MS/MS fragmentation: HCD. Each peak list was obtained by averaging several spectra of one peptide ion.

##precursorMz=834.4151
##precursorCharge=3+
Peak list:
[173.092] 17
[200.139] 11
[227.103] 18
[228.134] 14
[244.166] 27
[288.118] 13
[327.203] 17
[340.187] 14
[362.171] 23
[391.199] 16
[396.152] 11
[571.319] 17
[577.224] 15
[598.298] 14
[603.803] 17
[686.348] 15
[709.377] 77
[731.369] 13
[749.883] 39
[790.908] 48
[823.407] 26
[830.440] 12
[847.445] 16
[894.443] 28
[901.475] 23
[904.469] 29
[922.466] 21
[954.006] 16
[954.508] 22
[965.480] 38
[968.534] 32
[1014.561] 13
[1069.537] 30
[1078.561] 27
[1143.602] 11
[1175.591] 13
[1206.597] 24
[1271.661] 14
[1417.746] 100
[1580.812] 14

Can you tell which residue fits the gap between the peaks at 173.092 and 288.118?
gap=115.026; residue=aspartate (D); residue mass=115.027

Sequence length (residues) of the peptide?
The peptide is 24 residues long.

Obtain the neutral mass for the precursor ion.
Neutral mass = 3 × (m/z − 1.00728) = 2500.223 Da.

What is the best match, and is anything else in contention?
#1 TADGSYVNLYPELLAAHDAGQAPK (prob. 0.99)

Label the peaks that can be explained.
173.092: b2
200.139: internal-NL-CO
227.103: internal-PE
228.134: internal-NL
244.166: y2
288.118: b3
327.203: internal-VNL
340.187: internal-PEL
391.199: internal-NLY
571.319: y6
577.224: b6-H2O
686.348: y7
709.377: y14 2+
790.908: y15 2+
823.407: y8
847.445: y16 2+
894.443: y9
904.469: y17 2+
954.006: y18 2+
954.508: y18 2+ M+1
965.480: y10
1078.561: y11
1417.746: y14
1580.812: y15

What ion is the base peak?
Identity of m/z 1417.746: y14 - the last 14 residues (PELLAAHDAGQAPK), charge 1+.